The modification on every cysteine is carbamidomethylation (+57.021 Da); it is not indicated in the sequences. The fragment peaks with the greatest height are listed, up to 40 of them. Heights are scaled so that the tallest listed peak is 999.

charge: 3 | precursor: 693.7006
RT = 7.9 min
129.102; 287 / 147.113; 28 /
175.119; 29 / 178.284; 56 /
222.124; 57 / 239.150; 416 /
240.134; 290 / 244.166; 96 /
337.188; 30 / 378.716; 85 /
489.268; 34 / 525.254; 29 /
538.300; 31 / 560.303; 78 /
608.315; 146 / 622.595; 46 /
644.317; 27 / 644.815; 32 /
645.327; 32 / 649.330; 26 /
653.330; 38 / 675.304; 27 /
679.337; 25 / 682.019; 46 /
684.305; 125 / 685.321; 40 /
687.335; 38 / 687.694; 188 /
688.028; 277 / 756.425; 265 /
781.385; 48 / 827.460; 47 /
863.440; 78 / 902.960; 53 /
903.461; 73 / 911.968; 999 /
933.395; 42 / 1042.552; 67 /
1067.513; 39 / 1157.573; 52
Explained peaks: 147.113 y1; 244.166 y2; 489.268 y5; 560.303 y6; 756.425 y8; 378.716 y8^2; 827.460 y9; 1042.552 y12; 1157.573 y13; 863.440 y18^2; 911.968 y19^2; 608.315 y19^3; 538.300 b5; 129.102 y1-18; 902.960 y19-18^2; 903.461 y19-17^2; 239.150 b2-18; 240.134 b2-17; 337.188 b3-17; 649.330 b6-17; 653.330 b13-18^2; 687.694 precursor-18^3; 688.028 precursor-17^3
Rank 1: QKPPSQKQDGGTAPVAASSPK
Reliability: 0.99
PTMs: none; Theoretical neutral mass: 2078.0756 Da; Error: +2.1 ppm; Share of listed intensity explained: 83%; Backbone bonds with an ion: 11 of 20; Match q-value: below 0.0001; Protein match: RNA-binding protein 15 (Rbm15, Q0VBL3); Protein's organism: Mus musculus; Order not fixed by the main ion series: Q1-K2, P4-S5, Q6-Q8, G10-T12, P14-V15, A17-S19

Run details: The specimen is from Mus musculus. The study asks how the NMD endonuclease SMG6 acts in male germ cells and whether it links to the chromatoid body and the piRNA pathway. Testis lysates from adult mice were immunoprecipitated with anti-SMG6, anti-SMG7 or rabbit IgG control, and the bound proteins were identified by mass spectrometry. Recorded for this sample: material: chromatoid body from testis; genotype: Smg6 germ-cell conditional knockout (Ngn3-Cre); extract: DDX4 immunoprecipitation (chromatoid body isolation). Protease for the digest: trypsin. Mass spectrometer: LTQ Orbitrap Elite. Fragmentation method: HCD.